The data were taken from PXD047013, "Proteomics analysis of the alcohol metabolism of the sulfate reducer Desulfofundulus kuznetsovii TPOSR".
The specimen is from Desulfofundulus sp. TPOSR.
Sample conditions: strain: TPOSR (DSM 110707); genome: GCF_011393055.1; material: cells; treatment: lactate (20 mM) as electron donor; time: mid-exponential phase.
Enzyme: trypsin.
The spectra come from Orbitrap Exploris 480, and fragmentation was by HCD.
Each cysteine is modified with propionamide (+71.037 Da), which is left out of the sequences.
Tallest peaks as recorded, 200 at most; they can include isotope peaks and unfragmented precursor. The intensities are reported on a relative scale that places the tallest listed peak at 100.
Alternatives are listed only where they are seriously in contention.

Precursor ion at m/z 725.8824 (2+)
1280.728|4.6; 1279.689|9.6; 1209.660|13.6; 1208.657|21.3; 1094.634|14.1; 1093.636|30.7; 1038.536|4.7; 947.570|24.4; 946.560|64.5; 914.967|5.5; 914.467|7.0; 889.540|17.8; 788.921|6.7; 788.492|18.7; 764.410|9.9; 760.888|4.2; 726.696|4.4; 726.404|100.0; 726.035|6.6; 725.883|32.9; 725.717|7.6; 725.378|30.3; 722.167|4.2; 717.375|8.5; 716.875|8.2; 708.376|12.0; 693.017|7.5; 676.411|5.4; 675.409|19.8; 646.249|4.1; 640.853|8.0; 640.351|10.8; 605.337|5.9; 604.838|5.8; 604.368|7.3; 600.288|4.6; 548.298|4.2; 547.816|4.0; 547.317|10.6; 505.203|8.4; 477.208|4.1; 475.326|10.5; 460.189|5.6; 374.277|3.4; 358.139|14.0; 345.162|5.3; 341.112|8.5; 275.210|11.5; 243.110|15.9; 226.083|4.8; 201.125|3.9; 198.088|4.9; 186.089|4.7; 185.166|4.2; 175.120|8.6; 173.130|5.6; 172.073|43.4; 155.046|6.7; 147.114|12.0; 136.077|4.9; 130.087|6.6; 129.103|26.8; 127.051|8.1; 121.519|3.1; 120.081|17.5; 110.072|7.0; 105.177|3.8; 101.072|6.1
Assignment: GNADFGTLAETVKK
Match confidence: 0.99
Chemical formula: C63H103N17O22
Theoretical neutral mass: 1449.7464 Da
Error: +2.7 ppm
Bond coverage: 12 of 13
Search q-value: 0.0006
Residues whose order the peaks leave open: G1-N2
Peak annotations: 946.56 (y9); 172.07 (b2); 725.88 (precursor^2); 1093.64 (y10); 129.10 (y1-H2O); 947.57 (y9 iso1); 1208.66 (y11); 675.41 (y6); 788.49 (y7); 889.54 (y8); 120.08 (immonium F); 243.11 (b3); 1094.63 (y10 iso1); 358.14 (b4); 1209.66 (y11 iso1); 147.11 (y1); 275.21 (y2); 640.35 (y12^2); 547.32 (y10^2); 475.33 (y4); 1279.69 (y12); 341.11 (b4-NH3); 717.38 (precursor-NH3^2); 505.20 (b5); 716.88 (precursor-H2O^2); 640.85 (y12^2 iso1); 604.37 (y5); 155.05 (b2-NH3); 130.09 (y1-NH3); 605.34 (y11^2 iso1); 604.84 (y11^2); 173.13 (internal-TV-CO); 676.41 (y6 iso1); 226.08 (b3-NH3); 186.09 (internal-NA); 646.25 (b7-NH3); 477.21 (a5); 547.82 (y10^2 iso1); 201.13 (internal-TV); 374.28 (y3)